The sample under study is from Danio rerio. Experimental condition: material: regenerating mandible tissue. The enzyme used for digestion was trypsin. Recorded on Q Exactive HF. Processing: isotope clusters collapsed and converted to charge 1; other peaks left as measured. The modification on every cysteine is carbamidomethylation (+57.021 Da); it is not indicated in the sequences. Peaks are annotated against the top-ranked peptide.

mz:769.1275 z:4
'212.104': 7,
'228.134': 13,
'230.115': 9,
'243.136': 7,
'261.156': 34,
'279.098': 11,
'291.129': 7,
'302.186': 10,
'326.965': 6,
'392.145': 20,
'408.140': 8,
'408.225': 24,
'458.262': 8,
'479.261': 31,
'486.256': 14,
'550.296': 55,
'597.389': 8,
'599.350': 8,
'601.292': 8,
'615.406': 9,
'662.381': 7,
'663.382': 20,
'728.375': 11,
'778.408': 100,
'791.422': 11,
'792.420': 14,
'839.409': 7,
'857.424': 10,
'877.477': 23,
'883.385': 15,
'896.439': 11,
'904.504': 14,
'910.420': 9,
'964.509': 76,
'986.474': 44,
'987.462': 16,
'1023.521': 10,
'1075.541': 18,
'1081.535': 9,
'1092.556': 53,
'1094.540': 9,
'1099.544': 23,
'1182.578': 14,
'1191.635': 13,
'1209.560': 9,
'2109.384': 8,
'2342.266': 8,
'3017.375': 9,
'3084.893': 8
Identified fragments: int(TQ-H2O) 212.104, int(VQ) 228.134, int(TQ) 230.115, int(LE) 243.136, y2 261.156, int(DY) 279.098, int(FED) 392.145, int(EDY) 408.140, y3 408.225, a5 458.262, y4 479.261, b5 486.256, y5 550.296, y6 663.382, b7 728.375, y7 778.408, b8-H2O 839.409, b8 857.424, y8 877.477, y9 964.509, b9 986.474, y10-NH3 1075.541, b10-H2O 1081.535, y10 1092.556, b10 1099.544, b11-H2O 1182.578, y11 1191.635
Likeliest peptide: VGTDILEEEITQFEDYVQSVDIAAFNK [very strong]
Calculated monoisotopic mass: 3072.4815 Da
Share of listed intensity explained: 76%
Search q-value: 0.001
Source protein: Eukaryotic translation elongation factor 1 delta a (Guanine nucleotide exchange protein) isoform X1 (eef1da, A0A8M6Z1P2)
Position in protein: 436-462
Species: Danio rerio
Measured neutral mass: 3072.481 Da
Order not fixed by the main ion series: V1-I5, L6-E7, T11-Y16, N26-K27